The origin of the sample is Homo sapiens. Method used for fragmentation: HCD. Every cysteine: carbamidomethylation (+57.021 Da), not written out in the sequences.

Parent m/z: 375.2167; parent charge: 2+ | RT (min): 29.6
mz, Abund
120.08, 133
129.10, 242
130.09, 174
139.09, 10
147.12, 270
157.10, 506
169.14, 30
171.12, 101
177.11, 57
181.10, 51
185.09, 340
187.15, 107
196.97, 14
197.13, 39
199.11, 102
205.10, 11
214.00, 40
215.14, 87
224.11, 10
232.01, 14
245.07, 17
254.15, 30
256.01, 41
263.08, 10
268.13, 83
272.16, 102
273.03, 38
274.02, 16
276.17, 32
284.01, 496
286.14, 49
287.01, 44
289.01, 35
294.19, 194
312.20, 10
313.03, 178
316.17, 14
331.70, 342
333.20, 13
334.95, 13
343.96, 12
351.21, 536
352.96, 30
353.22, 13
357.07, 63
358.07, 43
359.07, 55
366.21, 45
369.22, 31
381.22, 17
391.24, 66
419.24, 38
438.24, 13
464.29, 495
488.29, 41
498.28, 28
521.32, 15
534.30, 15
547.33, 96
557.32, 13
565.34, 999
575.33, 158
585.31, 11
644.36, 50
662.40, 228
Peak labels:
120.08: Imm-F
129.10: y1-H2O
130.09: y1-NH3
147.12: y1
157.10: a2
171.12: int. LG
177.11: int. GF-CO
181.10: int. PT-H2O
185.09: b2
187.15: int. TL-CO
197.13: int. TL-H2O
199.11: int. PT
205.10: int. GF
215.14: int. TL
254.15: int. TLG-H2O
268.13: b3-H2O
272.16: int. TLG
276.17: y2-H2O
286.14: b3
294.19: y2
312.20: int. PTL
331.70: y6^2
333.20: y3-H2O
351.21: y3
366.21: precursor-H2O^2
369.22: int. PTLG
381.22: b4-H2O
419.24: int. TLGF
438.24: b5-H2O
464.29: y4
547.33: y5-H2O
565.34: y5
585.31: b6-H2O
662.40: y6
Match: SPTLGFK
Est. probability: 99%
Theoretical neutral mass: 748.4119 Da
Protein: Transcription factor Gibbin (AHDC1, Q5TGY3)
Species: Homo sapiens
Neutral mass: 748.419 Da
Residues the ladder does not order: none